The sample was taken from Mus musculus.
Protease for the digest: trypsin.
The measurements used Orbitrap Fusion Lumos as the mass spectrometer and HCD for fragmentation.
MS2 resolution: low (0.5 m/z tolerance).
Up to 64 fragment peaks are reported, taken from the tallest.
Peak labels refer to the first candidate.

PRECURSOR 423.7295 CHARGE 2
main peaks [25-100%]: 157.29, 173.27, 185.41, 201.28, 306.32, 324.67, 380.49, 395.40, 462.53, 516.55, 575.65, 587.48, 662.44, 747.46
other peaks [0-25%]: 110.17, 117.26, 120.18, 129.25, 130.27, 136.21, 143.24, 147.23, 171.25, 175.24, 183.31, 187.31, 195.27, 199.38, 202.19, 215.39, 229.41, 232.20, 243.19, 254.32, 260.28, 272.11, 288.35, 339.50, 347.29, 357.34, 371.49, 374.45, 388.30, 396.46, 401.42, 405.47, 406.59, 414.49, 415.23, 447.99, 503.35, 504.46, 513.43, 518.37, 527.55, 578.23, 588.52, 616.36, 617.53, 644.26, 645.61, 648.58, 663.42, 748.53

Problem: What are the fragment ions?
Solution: 157.29 (a2 or y1-H2O), 175.24 (y1), 185.41 (b2), 254.32 (b3-H2O), 288.35 (y2-H2O or y5++), 306.32 (y2), 357.34 (a4), 371.49 (y7-H2O++), 380.49 (y7++), 405.47 (y3), 462.53 (y4), 575.65 (y5), 645.61 (y6-NH3), 662.44 (y6), 663.42 (y6 isotope)

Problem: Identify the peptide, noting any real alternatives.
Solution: SPSLGVMR (0.99)

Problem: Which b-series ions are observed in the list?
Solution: b2.

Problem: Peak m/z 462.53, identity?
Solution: m/z 462.53 is assigned as y4, that is, the last 4 residues (GVMR), charge 1+.

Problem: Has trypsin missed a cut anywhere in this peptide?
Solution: No site was missed.